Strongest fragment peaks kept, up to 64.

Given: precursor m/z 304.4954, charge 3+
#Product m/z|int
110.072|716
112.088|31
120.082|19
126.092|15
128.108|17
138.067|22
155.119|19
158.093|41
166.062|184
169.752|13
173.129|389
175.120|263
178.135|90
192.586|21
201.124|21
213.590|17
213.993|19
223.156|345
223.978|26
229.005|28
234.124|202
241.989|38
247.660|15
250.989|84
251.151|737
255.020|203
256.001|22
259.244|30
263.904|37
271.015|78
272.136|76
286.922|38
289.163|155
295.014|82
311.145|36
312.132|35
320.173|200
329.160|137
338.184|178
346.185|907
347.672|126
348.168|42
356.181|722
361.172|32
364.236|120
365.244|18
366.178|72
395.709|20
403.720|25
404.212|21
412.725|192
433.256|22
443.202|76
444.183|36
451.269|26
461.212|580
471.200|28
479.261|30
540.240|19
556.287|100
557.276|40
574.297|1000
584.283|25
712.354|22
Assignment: SLHLDGNR
Match probability: 99%
Mods: none
Precursor error: +2.5 ppm
Matched intensity: 82%
Backbone bonds with an ion: 7 of 7
Observed mass: 910.464 Da
Residues whose order the peaks leave open: none
Fragment annotation:
574.297 → y5
346.185 → y3
251.151 → internal LH
356.181 → y6++
110.072 → imm(H)
461.212 → y4
173.129 → a2
223.156 → internal LH-CO
175.120 → y1
320.173 → b3-H2O
412.725 → y7++
338.184 → b3
289.163 → y2
329.160 → y3-NH3
347.672 → y6-NH3++
364.236 → internal LHL
556.287 → y5-H2O
272.136 → y2-NH3
443.202 → y4-H2O
366.178 → internal HLD
158.093 → y1-NH3
444.183 → y4-NH3
112.088 → imm(R-NH3)
479.261 → internal LHLD
451.269 → b4
403.720 → y7-H2O++
433.256 → b4-H2O
201.124 → b2
404.212 → y7-NH3++

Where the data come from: In terms of species, the sample is from Homo sapiens. Digest: trypsin. Fragmented by HCD.